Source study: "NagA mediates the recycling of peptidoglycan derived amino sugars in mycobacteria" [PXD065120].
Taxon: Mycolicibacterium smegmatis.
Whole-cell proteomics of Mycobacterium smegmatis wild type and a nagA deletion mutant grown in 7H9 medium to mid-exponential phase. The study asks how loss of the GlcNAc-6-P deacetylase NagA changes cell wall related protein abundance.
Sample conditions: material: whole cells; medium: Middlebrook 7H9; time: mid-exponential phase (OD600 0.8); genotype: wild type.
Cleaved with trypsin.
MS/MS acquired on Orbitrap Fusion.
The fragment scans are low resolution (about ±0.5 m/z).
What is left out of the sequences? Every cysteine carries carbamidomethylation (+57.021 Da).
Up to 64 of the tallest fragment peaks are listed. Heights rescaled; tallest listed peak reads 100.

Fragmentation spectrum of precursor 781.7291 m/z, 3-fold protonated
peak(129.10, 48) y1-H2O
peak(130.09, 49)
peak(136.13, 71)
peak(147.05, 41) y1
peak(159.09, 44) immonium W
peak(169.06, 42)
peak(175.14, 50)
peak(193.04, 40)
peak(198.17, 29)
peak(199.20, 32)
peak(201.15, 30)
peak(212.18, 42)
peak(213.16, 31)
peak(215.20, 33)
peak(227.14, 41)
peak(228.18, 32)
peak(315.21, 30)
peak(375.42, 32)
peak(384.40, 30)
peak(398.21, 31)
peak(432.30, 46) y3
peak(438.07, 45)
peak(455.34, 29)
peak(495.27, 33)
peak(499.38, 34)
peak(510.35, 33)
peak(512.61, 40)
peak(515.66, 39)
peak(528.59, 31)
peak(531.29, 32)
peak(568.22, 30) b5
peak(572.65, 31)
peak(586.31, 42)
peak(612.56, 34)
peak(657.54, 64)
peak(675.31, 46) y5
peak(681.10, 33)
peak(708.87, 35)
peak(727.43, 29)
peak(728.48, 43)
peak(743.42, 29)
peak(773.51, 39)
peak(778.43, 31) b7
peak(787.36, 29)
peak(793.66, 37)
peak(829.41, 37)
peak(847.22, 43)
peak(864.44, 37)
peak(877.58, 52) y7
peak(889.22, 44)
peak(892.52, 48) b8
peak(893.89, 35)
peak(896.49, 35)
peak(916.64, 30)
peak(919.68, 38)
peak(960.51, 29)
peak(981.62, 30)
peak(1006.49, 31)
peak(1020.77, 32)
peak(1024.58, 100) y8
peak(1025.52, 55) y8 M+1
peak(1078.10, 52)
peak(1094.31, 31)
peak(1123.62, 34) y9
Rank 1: IPNWGPINLNTVFSDQDERK - secure, 98%
Modified residues: none
Calculated mass: 2342.1655 Da
Precursor mass error: -0.0 ppm
Explained intensity: 23%
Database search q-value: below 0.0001
Source protein: Hydrolase (MSMEG_2669, A0QVR8)
Observed mass: 2342.165 Da
Residues the ladder does not order: I1-G5, P6-I7, L9-T11, S14-D15, Q16-D17, E18-R19